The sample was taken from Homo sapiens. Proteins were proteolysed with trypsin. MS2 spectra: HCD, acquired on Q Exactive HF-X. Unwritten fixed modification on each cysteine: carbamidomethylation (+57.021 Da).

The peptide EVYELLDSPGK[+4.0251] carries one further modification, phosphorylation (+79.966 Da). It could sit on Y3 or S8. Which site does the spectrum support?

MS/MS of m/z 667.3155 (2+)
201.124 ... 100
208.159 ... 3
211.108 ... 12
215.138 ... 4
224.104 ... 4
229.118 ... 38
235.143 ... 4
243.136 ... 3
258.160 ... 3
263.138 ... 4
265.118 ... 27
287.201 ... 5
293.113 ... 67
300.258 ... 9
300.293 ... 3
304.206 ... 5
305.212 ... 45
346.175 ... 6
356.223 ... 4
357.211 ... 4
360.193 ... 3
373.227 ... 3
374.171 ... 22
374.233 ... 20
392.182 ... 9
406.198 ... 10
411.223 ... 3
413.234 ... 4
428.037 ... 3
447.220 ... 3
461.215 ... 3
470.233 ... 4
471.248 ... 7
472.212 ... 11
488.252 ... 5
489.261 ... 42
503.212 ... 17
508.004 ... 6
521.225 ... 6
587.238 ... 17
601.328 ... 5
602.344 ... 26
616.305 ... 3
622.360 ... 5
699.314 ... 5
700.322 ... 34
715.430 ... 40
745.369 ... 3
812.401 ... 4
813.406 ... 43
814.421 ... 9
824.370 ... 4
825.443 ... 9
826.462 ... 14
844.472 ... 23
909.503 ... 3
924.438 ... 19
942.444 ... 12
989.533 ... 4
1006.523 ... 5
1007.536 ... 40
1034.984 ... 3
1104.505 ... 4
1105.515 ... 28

The site is S8, that is, EVYELLDS[+79.9663]PGK[+4.0251]. Modification at S8 explains y5 at 587.238, y6 at 700.322 and y7 at 813.406; modification at Y3 does not.

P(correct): 99%
Annotation: 201.124 a2, 293.113 internal-YE, 305.212 y3, 813.406 y7, 489.261 y5-H3PO4, 1007.536 y9-H3PO4, 715.430 y7-H3PO4, 229.118 b2, 700.322 y6, 1105.515 y9, 265.118 internal-YE-CO, 602.344 y6-H3PO4, 844.472 y8-H3PO4, 374.171 b3-H2O, 374.233 y4-H3PO4, 924.438 y8-H2O, 587.238 y5, 503.212 b4-H2O, 211.108 b2-H2O, 942.444 y8, 472.212 y4, 406.198 internal-YEL, 392.182 b3, 471.248 internal-ELLD, 521.225 b4, 287.201 y3-H2O, 235.143 internal-VY-CO, 263.138 internal-VY, 215.138 internal-EL-CO, 208.159 y2, 243.136 internal-EL